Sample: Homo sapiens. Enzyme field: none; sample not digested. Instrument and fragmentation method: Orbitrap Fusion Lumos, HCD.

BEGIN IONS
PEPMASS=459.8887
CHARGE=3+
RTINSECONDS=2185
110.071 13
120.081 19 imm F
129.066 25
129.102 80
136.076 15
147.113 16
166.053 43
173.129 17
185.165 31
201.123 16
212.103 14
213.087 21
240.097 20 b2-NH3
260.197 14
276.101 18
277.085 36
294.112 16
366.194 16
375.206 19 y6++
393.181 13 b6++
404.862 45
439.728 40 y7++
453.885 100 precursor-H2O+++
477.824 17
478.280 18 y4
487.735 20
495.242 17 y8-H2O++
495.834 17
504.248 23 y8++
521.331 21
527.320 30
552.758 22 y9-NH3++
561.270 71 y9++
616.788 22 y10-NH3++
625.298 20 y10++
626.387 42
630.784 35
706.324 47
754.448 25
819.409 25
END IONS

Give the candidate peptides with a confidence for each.
QQNEERDGVRF
Probability: 99%

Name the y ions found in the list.
y4, y6, y7, y8, y9 and y10.

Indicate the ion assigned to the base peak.
m/z 453.885 is identified as precursor-H2O+++, representing the whole peptide after loss of water.